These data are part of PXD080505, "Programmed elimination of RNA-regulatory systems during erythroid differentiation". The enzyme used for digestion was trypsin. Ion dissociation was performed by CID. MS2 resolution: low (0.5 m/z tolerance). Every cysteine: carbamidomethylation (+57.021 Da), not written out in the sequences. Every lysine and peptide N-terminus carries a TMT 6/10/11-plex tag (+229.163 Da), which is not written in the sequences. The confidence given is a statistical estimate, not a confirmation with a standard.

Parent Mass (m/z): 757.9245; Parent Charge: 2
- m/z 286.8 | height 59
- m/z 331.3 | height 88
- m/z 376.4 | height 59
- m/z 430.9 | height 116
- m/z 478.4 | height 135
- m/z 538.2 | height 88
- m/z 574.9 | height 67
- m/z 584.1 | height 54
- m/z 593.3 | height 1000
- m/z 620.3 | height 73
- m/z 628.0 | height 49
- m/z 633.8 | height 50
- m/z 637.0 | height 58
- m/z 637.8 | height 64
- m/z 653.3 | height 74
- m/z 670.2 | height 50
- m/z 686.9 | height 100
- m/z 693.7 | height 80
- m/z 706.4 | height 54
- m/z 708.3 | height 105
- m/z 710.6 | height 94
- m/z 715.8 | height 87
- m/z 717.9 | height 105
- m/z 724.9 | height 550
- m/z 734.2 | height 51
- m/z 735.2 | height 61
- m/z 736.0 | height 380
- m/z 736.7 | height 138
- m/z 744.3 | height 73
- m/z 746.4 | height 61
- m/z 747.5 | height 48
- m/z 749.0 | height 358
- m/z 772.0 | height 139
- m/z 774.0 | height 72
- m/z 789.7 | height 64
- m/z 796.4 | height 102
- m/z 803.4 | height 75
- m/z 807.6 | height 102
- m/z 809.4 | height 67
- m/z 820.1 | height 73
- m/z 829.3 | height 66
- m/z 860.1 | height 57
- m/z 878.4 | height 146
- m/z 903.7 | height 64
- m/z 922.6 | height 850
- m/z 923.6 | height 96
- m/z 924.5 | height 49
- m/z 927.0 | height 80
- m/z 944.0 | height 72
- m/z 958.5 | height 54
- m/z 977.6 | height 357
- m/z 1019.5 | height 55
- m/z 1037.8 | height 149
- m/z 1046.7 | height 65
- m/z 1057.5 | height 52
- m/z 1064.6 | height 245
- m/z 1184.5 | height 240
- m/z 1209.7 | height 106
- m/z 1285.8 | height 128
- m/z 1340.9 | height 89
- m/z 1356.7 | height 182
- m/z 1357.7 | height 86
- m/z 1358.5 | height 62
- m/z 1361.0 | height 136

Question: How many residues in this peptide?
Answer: It contains 11 residues.

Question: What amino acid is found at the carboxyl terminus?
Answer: Arginine, i.e. R.

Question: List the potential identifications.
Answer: TFDLTAVSYLR
Est. probability: 99%

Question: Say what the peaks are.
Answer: b_1 = 331.3, b_2 = 478.4, y_4 = 538.2, b_3 = 593.3, y_5-NH3 = 620.3, b_4 = 706.4, y_6 = 708.3, parent-H2O^2 = 749.0, b_5 = 807.6, y_7 = 809.4, b_6 = 878.4, y_8 = 922.6, y_8 iso1 = 923.6, b_7 = 977.6, y_9-H2O = 1019.5, y_9 = 1037.8, b_8-H2O = 1046.7, b_8 = 1064.6, y_10 = 1184.5, b_9-H2O = 1209.7, b_10 = 1340.9

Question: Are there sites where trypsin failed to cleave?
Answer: No, none.

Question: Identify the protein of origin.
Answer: Intermembrane lipid transfer protein VPS13C (Vps13c, Q8BX70, Mus musculus), residues 949 to 959.